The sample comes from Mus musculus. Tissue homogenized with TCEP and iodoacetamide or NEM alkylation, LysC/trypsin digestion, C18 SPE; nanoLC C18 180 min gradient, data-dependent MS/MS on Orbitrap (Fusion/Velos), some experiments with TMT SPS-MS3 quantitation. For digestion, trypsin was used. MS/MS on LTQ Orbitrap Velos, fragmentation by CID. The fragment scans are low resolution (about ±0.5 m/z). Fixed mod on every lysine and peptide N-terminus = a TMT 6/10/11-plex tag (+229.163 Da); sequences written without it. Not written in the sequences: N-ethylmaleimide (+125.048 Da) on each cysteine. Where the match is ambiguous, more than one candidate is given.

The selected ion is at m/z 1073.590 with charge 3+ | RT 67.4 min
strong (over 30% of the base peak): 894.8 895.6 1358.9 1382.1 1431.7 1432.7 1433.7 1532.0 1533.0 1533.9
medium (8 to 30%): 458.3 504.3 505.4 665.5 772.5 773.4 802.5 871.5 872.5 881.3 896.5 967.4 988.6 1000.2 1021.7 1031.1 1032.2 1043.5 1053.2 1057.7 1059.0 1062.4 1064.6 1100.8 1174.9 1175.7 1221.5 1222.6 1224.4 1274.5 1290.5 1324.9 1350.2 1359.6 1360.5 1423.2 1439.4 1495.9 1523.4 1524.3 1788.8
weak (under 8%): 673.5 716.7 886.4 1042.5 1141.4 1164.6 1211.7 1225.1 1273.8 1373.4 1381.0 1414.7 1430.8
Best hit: LDNTVVGQTSWKPISNQSWDQK
P(correct): 0.90
PTMs: only the fixed ones
Monoisotopic mass: 3217.7340 Da
Cleavages seen: 9 of 21
Taxon: Mus musculus
Neutral mass: 3217.748 Da
Annotated peaks: 458.3 b2; 504.3 y2; 505.4 y2 isotope; 673.5 b4; 716.7 y10++; 772.5 b5; 871.5 b6; 894.8 b12++ or y11++; 1043.5 b15++; 1174.9 y16++; 1221.5 y8; 1222.6 y8 isotope; 1224.4 y17++; 1273.8 y18++; 1381.0 y20++; 1414.7 y10-NH3; 1430.8 b11; 1431.7 y10; 1788.8 y11